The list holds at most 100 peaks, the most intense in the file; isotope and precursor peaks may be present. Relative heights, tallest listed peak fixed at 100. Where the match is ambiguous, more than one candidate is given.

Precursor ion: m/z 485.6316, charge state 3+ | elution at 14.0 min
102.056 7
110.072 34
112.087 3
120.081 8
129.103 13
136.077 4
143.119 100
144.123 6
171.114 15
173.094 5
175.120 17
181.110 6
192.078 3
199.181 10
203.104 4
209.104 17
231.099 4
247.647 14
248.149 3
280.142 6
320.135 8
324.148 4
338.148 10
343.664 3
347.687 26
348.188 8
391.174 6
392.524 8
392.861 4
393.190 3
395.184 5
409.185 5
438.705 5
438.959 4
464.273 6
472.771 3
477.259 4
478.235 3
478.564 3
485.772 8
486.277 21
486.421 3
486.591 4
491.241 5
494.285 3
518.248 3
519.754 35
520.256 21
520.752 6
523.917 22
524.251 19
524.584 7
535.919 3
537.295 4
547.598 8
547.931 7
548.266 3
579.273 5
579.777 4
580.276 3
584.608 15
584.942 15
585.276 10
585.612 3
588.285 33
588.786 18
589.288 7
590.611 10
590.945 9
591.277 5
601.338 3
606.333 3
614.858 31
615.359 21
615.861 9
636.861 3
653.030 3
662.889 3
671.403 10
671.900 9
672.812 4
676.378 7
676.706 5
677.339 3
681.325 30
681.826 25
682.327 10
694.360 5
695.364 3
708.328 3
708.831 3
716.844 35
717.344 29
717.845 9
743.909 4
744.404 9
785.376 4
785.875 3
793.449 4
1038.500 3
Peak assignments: 175.120 y1 +R, 464.273 y7²⁺, 614.858 y10²⁺ +STL, 671.403 y11²⁺ +L, 662.889 y11-NH3²⁺, 199.181 a2, 102.056 immonium E, 112.087 immonium R-NH3, 615.359 y10²⁺ M+1, 615.861 y10²⁺ M+2, 671.900 y11²⁺ M+1
Proposed peptide: ILSTLPIKEERR (confidence 90%)
Modifications: none
Mass error: +7.8 ppm
Order not fixed by the main ion series: S3-L5, P6-R11

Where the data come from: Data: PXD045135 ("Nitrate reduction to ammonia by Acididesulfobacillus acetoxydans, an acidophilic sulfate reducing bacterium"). The sample is from Acididesulfobacillus acetoxydans. Recorded for this sample: strain: DSM 29876; material: cells; medium: anoxic basal medium with glycerol and yeast extract; time: mid-exponential phase; treatment: sulfate as electron acceptor (20 mM sulfate). Peptides were generated by digestion with trypsin. Instrument = Orbitrap Exploris 480; fragmentation = HCD.